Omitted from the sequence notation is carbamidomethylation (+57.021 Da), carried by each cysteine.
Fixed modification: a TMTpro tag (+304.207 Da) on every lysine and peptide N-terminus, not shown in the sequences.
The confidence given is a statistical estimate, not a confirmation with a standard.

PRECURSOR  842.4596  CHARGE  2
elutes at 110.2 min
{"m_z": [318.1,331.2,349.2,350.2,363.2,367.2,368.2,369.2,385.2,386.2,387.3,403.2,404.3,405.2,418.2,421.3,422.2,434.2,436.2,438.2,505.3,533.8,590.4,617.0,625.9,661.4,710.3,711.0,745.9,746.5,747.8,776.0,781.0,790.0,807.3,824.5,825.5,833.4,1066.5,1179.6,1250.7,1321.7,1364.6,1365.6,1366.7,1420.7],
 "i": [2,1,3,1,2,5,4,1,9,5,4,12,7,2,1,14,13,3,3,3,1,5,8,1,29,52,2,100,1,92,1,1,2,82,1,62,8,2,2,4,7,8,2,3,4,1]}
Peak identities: {"363.2": "y4", "434.2": "y5", "1066.5": "b7", "1179.6": "b8", "1250.7": "b9", "1321.7": "b10"}
Peptide call: AFTLEEALAAVASS (0.90)
Theoretical neutral mass: 1682.9052 Da
Error: -0.3 ppm
Residues whose order the peaks leave open: A1-A7, V11-S14

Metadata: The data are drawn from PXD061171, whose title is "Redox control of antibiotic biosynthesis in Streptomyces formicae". Organism: Streptomyces formicae. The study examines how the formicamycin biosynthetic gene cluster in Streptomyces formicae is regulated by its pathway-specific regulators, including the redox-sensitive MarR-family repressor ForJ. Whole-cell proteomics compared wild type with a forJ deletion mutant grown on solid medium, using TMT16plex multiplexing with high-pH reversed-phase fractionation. Sample details: material: whole-cell biomass; medium: SFM agar; time: 5 days growth. The digesting enzyme was trypsin. The instrument in this experiment was Orbitrap Eclipse; ions were fragmented by CID. Expect fragment mass errors of up to 0.5 m/z.